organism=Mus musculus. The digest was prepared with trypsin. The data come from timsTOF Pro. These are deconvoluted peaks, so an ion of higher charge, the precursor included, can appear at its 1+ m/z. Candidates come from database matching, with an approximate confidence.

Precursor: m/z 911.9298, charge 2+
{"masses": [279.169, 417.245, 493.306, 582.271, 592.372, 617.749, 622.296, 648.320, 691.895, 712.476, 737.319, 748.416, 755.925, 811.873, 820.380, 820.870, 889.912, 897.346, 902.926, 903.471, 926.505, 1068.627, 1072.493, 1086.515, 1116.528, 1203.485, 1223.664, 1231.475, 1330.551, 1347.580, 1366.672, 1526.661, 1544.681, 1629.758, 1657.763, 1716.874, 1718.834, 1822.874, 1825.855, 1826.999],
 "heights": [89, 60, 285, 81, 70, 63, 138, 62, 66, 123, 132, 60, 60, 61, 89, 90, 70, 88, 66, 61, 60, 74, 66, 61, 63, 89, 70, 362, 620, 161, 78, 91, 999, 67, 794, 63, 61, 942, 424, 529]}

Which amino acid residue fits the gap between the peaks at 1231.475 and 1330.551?
Gap 99.076: valine (V), residue mass 99.068.

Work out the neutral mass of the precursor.
In daltons, 1821.845, from (m/z − 1.00728) × 2.

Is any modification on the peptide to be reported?
The answer is yes: carbamidomethylation on C7 and hydroxyisobutyrylation on K13.

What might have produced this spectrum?
1. HEQNIDC[Carbamidomethyl]GGGYVK[hydroxyisobutyryl]LF: 0.90

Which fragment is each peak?
279.169 is y2 | 493.306 is y3 | 592.372 is y4 | 926.505 is y8 | 1086.515 is y9 | 622.296 is b5 | 737.319 is b6 | 897.346 is b7 | 1231.475 is b11 | 1330.551 is b12 | 1544.681 is b13 | 1657.763 is b14 | 1526.661 is b13-H2O | 820.380 is b14-H2O++ | 820.870 is b14-NH3++ | 1203.485 is a11 | 902.926 is parent-H2O++